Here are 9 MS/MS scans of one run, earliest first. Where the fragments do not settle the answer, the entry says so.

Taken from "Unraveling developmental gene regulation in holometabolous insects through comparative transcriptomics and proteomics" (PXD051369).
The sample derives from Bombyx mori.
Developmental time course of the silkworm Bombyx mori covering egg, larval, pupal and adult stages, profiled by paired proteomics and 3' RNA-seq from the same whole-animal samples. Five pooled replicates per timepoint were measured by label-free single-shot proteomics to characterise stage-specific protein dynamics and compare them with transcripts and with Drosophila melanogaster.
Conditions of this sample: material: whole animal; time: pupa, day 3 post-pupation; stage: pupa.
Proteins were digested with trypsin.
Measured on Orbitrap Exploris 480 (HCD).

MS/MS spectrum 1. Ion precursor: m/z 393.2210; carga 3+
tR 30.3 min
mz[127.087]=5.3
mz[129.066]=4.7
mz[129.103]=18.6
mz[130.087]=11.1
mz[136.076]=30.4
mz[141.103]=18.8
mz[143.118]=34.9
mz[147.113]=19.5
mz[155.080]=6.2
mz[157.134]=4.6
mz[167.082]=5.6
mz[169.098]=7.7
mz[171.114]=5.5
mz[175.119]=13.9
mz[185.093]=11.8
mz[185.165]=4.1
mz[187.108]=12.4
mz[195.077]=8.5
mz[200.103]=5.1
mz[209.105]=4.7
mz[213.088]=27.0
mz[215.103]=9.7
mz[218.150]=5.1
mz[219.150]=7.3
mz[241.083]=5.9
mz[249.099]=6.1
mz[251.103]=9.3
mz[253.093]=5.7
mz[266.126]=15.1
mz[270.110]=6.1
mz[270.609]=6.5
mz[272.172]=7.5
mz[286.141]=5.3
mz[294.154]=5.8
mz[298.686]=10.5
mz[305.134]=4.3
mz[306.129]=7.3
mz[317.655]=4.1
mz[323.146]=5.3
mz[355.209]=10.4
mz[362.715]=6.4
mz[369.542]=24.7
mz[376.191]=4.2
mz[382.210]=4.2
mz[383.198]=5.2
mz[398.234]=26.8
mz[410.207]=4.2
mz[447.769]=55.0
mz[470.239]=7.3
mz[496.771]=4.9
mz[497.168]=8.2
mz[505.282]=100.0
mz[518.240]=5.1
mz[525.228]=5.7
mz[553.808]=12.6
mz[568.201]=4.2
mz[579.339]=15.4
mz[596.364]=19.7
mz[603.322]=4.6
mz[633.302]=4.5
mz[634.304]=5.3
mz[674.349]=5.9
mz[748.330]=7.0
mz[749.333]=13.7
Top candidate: APDVAQPARPR
Confidence in the match: 99%
Intensity explained: 59%
Measured neutral mass: 1176.641 Da
Assignments: 141.103 -> a2, 143.118 -> internal-VA-CO, 169.098 -> b2, 171.114 -> internal-VA, 175.119 -> y1, 185.093 -> internal-PD-CO, 187.108 -> internal-DV-CO, 200.103 -> internal-AQ, 213.088 -> internal-PD, 215.103 -> internal-DV, 272.172 -> y2, 286.141 -> internal-DVA, 298.686 -> y5++, 362.715 -> y6++, 369.542 -> y10+++, 383.198 -> b4, 398.234 -> y7++, 447.769 -> y8++, 496.771 -> y9-NH3++, 505.282 -> y9++, 553.808 -> y10++, 579.339 -> y5-NH3, 596.364 -> y5

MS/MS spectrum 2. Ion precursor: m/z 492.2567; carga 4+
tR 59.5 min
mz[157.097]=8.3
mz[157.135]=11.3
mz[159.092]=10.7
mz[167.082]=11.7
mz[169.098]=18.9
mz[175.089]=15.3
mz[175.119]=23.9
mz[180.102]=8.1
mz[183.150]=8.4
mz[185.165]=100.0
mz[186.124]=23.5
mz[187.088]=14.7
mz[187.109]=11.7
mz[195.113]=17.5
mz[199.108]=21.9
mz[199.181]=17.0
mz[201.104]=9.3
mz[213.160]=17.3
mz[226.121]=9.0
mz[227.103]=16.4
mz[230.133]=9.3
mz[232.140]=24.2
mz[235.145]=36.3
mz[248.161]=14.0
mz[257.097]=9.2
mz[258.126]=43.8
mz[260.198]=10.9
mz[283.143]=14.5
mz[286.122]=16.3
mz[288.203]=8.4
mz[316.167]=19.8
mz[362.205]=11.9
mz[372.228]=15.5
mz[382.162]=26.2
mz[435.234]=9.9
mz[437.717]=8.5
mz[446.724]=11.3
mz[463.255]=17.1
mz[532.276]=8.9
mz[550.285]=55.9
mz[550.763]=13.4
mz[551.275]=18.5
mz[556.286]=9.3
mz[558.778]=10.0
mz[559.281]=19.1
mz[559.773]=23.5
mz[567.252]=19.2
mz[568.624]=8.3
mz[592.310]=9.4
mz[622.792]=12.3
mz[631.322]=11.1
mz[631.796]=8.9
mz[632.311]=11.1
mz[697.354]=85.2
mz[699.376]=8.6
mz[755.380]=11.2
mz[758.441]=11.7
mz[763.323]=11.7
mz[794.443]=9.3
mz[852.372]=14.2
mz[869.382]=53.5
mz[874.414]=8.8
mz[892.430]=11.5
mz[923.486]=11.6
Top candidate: [+57.0215]-VYFKIM[+15.9949]STEDKQYLK
Confidence in the match: 20%
Close rivals: VYFK[+57.0215]IM[+15.9949]STEDKQYLK, probability 20%
Measured neutral mass: 1964.998 Da
Assignments (first sequence): 157.097 -> b1, 260.198 -> y2, 556.286 -> y9++, 794.443 -> y6, 923.486 -> y7

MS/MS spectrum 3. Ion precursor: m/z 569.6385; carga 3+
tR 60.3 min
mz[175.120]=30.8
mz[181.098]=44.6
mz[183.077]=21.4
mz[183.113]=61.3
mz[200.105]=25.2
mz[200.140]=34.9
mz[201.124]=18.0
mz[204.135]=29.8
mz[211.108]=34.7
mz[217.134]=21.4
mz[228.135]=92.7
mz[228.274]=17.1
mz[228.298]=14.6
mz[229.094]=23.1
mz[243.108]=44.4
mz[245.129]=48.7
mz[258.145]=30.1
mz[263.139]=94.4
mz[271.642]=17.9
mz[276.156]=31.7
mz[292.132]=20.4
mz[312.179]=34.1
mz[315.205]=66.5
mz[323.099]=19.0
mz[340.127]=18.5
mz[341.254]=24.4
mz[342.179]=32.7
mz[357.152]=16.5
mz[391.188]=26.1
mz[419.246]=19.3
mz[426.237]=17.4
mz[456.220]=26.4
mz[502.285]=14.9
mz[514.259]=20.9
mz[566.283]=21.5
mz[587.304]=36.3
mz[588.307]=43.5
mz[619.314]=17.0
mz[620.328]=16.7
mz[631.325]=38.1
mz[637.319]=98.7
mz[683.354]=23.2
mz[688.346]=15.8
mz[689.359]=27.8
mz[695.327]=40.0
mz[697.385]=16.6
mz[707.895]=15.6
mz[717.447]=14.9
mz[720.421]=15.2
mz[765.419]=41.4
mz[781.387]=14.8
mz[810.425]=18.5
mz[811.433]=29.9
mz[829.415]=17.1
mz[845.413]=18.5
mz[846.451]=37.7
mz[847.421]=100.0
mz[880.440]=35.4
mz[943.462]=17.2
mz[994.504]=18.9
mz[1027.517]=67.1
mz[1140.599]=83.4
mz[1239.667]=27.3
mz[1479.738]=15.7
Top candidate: VQSRPDPYLM[+15.9949]VTVGK as its M+1 isotope
Confidence in the match: 50%
Measured neutral mass: 1705.894 Da (M+1 peak)
Assignments: 200.140 -> a2, 204.135 -> y2, 211.108 -> b2-NH3, 228.135 -> b2, 276.156 -> b5-NH3++, 342.179 -> b6++, 683.354 -> b6, 943.462 -> b8

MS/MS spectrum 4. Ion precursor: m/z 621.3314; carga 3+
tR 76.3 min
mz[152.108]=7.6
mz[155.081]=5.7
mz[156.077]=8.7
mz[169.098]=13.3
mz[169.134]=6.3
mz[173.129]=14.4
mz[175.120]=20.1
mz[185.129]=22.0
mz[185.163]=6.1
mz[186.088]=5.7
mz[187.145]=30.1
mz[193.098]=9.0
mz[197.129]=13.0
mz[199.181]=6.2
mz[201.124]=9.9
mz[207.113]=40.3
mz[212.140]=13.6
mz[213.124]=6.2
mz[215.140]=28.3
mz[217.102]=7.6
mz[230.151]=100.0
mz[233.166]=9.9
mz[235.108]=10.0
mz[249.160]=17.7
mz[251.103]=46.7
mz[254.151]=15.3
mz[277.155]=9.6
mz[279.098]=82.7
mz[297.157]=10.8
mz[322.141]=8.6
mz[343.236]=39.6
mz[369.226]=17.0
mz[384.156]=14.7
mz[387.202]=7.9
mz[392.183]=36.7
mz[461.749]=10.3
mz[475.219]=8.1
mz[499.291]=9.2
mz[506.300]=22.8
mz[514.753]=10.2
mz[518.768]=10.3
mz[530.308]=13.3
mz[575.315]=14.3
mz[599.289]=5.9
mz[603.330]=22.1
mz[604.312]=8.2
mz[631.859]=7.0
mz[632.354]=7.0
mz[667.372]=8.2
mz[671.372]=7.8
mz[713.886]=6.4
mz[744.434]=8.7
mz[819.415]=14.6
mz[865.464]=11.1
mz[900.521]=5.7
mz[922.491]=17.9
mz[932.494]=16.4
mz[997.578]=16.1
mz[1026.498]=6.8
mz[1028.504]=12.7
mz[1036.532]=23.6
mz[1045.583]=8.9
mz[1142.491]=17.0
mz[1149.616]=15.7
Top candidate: LTGYYILNGPTHGANLR as its M+2 isotope
Confidence in the match: 99%
Intensity explained: 25%
Measured neutral mass: 1860.972 Da (M+2 peak)
Assignments: 175.120 -> y1, 187.145 -> a2, 197.129 -> b2-H2O, 215.140 -> b2, 254.151 -> b3-H2O, 322.141 -> internal-TGY, 384.156 -> internal-GYY, 461.749 -> y9++, 518.768 -> y10++, 530.308 -> y5, 575.315 -> y11++, 631.859 -> y12++, 667.372 -> y6, 865.464 -> y8, 922.491 -> y9, 1036.532 -> y10, 1149.616 -> y11

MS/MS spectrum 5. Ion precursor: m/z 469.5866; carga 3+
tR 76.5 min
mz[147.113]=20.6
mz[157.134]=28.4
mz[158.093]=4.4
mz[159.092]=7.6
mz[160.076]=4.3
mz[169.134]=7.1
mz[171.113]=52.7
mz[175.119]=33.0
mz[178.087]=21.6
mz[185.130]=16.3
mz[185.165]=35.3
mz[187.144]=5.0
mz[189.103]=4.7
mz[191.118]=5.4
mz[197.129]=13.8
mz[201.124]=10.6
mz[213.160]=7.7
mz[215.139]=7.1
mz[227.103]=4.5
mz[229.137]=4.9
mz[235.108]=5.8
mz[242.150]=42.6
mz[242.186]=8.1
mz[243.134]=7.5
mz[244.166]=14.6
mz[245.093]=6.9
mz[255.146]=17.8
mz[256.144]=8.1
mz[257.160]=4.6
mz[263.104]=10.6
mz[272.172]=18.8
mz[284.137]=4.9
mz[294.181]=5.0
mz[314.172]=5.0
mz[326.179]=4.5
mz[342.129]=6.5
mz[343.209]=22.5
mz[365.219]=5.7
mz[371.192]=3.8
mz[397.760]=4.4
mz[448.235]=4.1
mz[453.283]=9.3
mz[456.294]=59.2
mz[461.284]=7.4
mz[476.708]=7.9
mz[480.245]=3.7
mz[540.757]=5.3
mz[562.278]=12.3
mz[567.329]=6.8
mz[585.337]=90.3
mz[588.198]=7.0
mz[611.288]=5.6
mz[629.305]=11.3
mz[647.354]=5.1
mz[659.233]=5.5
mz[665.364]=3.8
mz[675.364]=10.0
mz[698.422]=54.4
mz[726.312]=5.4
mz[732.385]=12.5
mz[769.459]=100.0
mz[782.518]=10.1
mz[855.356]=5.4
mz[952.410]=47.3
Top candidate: IVLKPEDMDAFK as its M+1 isotope
Confidence in the match: 99%
Intensity explained: 16%
Measured neutral mass: 1405.738 Da (M+1 peak)
Assignments: 147.113 -> y1, 185.165 -> a2, 213.160 -> b2, 294.181 -> y2, 365.219 -> y3, 476.708 -> y8++, 480.245 -> y4, 540.757 -> y9++, 611.288 -> y5, 726.312 -> y6, 855.356 -> y7, 952.410 -> y8

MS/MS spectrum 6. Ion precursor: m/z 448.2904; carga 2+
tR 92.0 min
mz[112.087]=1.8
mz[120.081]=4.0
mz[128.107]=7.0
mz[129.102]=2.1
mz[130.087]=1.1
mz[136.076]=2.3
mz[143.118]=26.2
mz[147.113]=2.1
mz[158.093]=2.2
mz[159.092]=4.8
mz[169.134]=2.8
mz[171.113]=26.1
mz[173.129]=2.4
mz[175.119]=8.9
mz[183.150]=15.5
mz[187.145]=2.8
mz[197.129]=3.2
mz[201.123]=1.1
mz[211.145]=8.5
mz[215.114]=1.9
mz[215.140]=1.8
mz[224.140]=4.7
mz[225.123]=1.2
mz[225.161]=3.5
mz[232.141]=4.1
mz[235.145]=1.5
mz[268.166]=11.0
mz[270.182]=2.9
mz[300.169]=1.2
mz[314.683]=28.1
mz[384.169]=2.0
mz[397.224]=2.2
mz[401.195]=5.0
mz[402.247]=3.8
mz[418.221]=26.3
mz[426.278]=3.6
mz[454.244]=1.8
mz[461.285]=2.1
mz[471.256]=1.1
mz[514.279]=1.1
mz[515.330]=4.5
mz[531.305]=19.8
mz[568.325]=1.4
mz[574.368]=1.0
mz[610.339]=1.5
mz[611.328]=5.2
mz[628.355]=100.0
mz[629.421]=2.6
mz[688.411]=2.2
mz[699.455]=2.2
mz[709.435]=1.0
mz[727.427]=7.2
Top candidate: T[-18.0106]LAILGLGR
Confidence in the match: 40%
Measured neutral mass: 894.566 Da
Assignments: 112.087 -> imm. R-NH3, 158.093 -> y1-NH3, 169.134 -> a2, 175.119 -> y1, 197.129 -> b2, 215.114 -> y2-NH3, 232.141 -> y2, 268.166 -> b3, 402.247 -> y4, 515.330 -> y5, 699.455 -> y7

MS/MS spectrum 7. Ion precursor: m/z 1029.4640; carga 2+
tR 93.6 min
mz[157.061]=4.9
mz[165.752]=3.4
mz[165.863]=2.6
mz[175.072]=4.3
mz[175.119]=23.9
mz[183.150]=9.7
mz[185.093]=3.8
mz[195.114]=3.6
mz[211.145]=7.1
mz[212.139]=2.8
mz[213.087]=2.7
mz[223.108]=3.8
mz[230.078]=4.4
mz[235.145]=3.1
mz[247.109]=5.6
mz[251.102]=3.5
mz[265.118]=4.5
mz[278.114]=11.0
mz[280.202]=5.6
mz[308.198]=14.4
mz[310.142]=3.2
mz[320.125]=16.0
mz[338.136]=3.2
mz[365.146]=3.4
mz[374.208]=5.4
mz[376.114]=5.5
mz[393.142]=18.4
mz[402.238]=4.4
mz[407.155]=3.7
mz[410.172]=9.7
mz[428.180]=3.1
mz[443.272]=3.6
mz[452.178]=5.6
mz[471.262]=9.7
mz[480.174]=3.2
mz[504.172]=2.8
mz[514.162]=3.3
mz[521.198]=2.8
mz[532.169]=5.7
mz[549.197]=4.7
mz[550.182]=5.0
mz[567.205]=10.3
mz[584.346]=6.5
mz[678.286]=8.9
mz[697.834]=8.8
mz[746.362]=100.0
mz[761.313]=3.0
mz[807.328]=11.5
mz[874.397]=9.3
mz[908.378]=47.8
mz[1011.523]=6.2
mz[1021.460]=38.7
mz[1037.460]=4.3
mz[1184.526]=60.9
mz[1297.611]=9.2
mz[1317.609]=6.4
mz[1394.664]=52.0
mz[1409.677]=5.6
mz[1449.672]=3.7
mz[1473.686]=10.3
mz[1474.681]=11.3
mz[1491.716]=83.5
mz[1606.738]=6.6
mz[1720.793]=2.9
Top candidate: SSYNDPPIYITEN[-17.0265]GFSDR
Confidence in the match: 70%
Measured neutral mass: 2056.913 Da
Assignments: 157.061 -> b2-H2O, 175.072 -> b2, 175.119 -> y1, 183.150 -> internal-PI-CO, 185.093 -> internal-DP-CO, 195.114 -> internal-PP, 211.145 -> internal-PI, 213.087 -> internal-DP, 223.108 -> internal-SY-CO, 230.078 -> internal-ND, 251.102 -> internal-SY, 278.114 -> internal-YN, 308.198 -> internal-PPI, 310.142 -> a3, 320.125 -> b3-H2O, 338.136 -> b3, 365.146 -> internal-SYN, 374.208 -> internal-PIY, 393.142 -> internal-YND, 407.155 -> internal-GFSD, 452.178 -> b4, 471.262 -> internal-PPIY, 480.174 -> internal-SYND, 549.197 -> b5-H2O, 550.182 -> b5-NH3, 567.205 -> b5, 584.346 -> internal-PPIYI, 678.286 -> y6, 697.834 -> y12++, 746.362 -> y13++, 761.313 -> b7, 807.328 -> y7, 874.397 -> b8, 908.378 -> y8, 1021.460 -> y9, 1037.460 -> b9, 1184.526 -> y10, 1297.611 -> y11, 1394.664 -> y12, 1474.681 -> y13-NH3, 1491.716 -> y13, 1606.738 -> y14, 1720.793 -> y15

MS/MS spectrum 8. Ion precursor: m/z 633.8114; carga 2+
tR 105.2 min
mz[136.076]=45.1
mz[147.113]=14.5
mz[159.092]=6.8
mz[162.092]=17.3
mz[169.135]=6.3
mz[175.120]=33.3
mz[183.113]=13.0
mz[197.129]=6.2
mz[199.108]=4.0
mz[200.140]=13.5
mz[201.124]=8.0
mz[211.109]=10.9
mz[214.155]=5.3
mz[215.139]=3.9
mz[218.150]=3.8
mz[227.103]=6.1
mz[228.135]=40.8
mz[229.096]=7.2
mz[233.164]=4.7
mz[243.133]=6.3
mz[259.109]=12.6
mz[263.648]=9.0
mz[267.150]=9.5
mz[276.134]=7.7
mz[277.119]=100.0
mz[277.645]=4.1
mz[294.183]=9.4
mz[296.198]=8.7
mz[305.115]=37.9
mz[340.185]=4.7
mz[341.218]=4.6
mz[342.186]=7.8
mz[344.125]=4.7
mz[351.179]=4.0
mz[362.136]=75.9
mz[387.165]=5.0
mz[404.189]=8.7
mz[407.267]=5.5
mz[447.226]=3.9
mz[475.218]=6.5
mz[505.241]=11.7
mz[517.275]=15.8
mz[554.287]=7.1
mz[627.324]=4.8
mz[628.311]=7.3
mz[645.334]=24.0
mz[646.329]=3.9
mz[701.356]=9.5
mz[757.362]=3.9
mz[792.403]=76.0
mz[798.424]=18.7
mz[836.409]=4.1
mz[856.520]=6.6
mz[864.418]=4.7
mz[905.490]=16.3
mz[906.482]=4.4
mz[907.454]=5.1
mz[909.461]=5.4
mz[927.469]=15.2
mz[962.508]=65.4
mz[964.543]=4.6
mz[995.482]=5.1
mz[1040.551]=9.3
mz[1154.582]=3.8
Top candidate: [+26.0157]-DYGLFQINDR
Confidence in the match: 80%
Measured neutral mass: 1265.608 Da
Assignments: 136.076 -> imm. Y, 175.120 -> y1, 200.140 -> internal-IN-CO, 228.135 -> internal-IN, 276.134 -> internal-FQ, 277.119 -> a2, 305.115 -> b2, 344.125 -> b3-H2O, 362.136 -> b3, 387.165 -> y3-NH3, 404.189 -> y3, 447.226 -> a4, 475.218 -> b4, 517.275 -> y4, 554.287 -> y9-H2O++, 627.324 -> y5-H2O, 628.311 -> y5-NH3, 645.334 -> y5, 792.403 -> y6, 905.490 -> y7, 962.508 -> y8

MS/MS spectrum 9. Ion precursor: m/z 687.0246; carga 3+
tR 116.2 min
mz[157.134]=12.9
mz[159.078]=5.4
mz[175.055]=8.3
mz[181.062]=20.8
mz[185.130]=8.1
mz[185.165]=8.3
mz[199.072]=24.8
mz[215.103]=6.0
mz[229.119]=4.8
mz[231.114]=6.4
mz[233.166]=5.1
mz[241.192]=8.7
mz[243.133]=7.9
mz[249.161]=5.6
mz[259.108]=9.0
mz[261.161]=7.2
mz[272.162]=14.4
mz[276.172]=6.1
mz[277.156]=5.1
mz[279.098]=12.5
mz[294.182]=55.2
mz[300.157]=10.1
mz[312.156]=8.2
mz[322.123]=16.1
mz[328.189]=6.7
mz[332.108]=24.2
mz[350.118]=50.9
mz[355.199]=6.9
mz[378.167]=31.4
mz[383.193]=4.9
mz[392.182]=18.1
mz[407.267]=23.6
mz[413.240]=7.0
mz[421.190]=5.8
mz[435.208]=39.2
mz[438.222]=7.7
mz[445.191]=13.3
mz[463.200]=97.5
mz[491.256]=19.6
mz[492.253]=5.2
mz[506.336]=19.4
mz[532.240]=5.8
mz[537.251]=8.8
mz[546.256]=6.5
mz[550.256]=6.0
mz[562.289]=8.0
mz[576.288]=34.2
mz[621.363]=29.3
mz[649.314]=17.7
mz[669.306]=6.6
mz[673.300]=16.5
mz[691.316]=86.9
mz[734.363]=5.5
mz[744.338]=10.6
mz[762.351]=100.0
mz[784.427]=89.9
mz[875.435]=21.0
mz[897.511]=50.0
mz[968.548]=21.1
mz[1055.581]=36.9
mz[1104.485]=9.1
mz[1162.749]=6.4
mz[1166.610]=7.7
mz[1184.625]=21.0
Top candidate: [+42.0106]-C[+57.0215]FLLDAIESAIYDVIFK
Confidence in the match: 85%
Intensity explained: 82%
Measured neutral mass: 2058.052 Da
Assignments: 157.134 -> internal-AI-CO, 159.078 -> internal-SA, 175.055 -> a1, 185.130 -> internal-AI, 215.103 -> internal-DV, 229.119 -> internal-LD, 233.166 -> internal-FL-CO, 243.133 -> internal-IE, 261.161 -> internal-FL, 272.162 -> internal-SAI, 276.172 -> y2-H2O, 277.156 -> y2-NH3, 279.098 -> internal-YD, 294.182 -> y2, 300.157 -> internal-LDA, 322.123 -> a2, 328.189 -> internal-DVI, 332.108 -> b2-H2O, 350.118 -> b2, 378.167 -> internal-YDV, 392.182 -> internal-IYD, 407.267 -> y3, 413.240 -> internal-LLDA, 435.208 -> a3, 445.191 -> b3-H2O, 463.200 -> b3, 506.336 -> y4, 576.288 -> b4, 621.363 -> y5, 673.300 -> b5-H2O, 691.316 -> b5, 744.338 -> b6-H2O, 762.351 -> b6, 784.427 -> y6, 875.435 -> b7, 897.511 -> y7, 968.548 -> y8, 1055.581 -> y9, 1166.610 -> y10-H2O, 1184.625 -> y10